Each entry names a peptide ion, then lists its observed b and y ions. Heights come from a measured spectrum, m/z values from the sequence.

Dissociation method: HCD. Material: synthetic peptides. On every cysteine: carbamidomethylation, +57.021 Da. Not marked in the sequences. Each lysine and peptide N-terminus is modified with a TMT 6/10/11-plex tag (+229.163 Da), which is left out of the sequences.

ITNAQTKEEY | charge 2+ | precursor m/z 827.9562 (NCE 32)
343.254|60 b1
444.302|23 b2
558.345|28 b3
608.377|28 b7++
629.382|23 b4
672.898|58 b8++
737.419|93 b9++
757.441|33 b5
797.424|35 y4
858.488|20 b6
898.472|33 y5
1026.531|25 y6
1097.568|27 y7
1211.611|29 y8
1312.658|100 y9

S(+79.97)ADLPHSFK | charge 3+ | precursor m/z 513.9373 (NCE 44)
374.221|13 y4++
376.276|60 y1
397.169|10 b1
422.748|3 y5++
465.718|2 b6++
468.206|2 b2
523.344|51 y2
583.233|89 b3
610.376|100 y3
696.317|46 b4
747.435|14 y4
844.488|4 y5

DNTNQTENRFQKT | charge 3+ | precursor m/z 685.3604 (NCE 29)
345.197|26 b1
376.729|3 y4++
454.779|5 y5++
459.240|7 b2
477.323|16 y2
511.801|100 y6++
560.288|7 b3
576.322|4 y7++
605.382|12 y3
626.846|5 y8++
651.815|21 b9++
674.331|15 b4
690.875|8 y9++
725.350|3 b10++
752.450|17 y4
789.379|5 b11++
798.421|7 y11++
802.389|8 b5
855.442|26 y12++
903.437|4 b6
1032.479|19 b7

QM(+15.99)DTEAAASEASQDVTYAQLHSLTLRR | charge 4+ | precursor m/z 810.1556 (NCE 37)
175.119|45 y1
358.229|19 b1
505.264|13 b2
597.857|9 y10++
620.291|34 b3
679.389|11 y11++
721.339|31 b4
729.912|42 y12++
779.447|100 y13++
836.960|33 y14++
850.381|80 b5
900.989|17 y15++
921.419|61 b6
944.505|64 y16++
980.024|90 y17++
992.456|34 b7
1044.545|19 y18++
1063.493|16 b8
1088.061|50 y19++
1123.580|25 y20++
1159.098|11 y21++

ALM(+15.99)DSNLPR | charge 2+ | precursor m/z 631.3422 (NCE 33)
175.119|8 y1
272.172|15 y2
301.207|22 b1
385.256|4 y3
414.291|11 b2
499.299|3 y4
561.327|3 b3
586.331|100 y5
676.354|24 b4
701.358|6 y6
763.386|1 b5
848.393|3 y7
877.429|14 b6
961.477|6 y8
990.513|15 b7
1087.566|1 b8

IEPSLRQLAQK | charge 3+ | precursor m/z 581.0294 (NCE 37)
343.254|25 b1
376.276|80 y1
463.287|38 b6++
472.297|54 b2
504.334|29 y2
527.316|13 b7++
575.371|67 y3
583.858|6 b8++
635.396|100 y9++
656.382|24 b4
683.406|11 b10++
688.456|21 y4
699.917|37 y10++
769.466|14 b5
816.514|19 y5

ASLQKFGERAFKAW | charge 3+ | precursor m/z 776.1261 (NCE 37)
205.097|21 y1
301.207|100 b1
388.239|74 b2
493.824|29 b5++
501.323|55 b3
504.303|83 y6++
567.358|12 b6++
597.335|21 y8++
629.382|31 b4
633.392|31 y3
660.390|31 b8++
670.869|24 y9++
738.440|62 b9++
780.461|45 y4
847.493|17 b11++
849.498|26 y10++
851.498|62 y5
913.528|21 y11++
970.070|38 y12++
1007.599|38 y6
1013.586|57 y13++
1193.663|12 y8

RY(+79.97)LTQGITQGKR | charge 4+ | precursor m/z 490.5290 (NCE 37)
175.119|51 y1
193.639|8 b1++
295.203|9 y3++
315.154|12 b2++
359.232|6 y4++
371.696|6 b3++
409.756|20 y5++
422.220|12 b4++
466.298|40 y6++
494.809|100 y7++
514.760|76 b6++
558.838|64 y8++
571.302|26 b7++
595.666|54 b11+++
609.362|33 y9++
665.904|7 y10++
714.366|5 b10++
1028.513|5 b6